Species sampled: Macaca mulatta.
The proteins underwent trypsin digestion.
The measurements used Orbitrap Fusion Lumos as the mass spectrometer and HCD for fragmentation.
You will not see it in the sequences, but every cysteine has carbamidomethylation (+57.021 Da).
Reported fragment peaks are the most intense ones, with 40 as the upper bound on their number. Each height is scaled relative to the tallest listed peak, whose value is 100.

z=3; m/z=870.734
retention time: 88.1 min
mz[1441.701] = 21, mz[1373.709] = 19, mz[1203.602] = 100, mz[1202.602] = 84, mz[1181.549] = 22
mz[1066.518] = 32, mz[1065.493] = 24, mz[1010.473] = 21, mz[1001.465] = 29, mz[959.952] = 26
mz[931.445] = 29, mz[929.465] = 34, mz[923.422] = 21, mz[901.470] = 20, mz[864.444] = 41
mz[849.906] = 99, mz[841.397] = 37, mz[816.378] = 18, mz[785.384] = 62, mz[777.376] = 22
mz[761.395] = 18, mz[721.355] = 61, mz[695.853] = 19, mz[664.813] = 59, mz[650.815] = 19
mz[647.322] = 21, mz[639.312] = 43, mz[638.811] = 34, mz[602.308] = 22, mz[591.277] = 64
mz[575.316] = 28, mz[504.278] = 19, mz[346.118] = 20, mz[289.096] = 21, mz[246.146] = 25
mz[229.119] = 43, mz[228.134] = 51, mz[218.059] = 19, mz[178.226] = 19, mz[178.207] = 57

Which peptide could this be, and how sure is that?
QRAACTQLHDFLQEYGTQGCQV
Estimated probability: 0.99

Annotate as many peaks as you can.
[(218.059, "int GC"), (228.134, "y2-18"), (229.119, "y2-17"), (246.146, "y2"), (289.096, "int CQ"), (346.118, "int QGC"), (591.277, "b10^2+"), (664.813, "b11^2+"), (721.355, "b12^2+"), (785.384, "b13^2+"), (816.378, "b7"), (841.397, "b14-17^2+"), (849.906, "b14^2+"), (901.470, "a8"), (929.465, "b8"), (931.445, "b15^2+"), (959.952, "b16^2+"), (1001.465, "b17-18^2+"), (1010.473, "b17^2+"), (1065.493, "b18-18^2+"), (1066.518, "b9"), (1181.549, "b10"), (1441.701, "b12")]
Probable co-eluting peptide: QYQGHLAVTTHGLPCLAWASAQAK, 3+, precursor 870.11. Ions: y5 504.278, y6 575.316, y7 761.395, y11 1202.602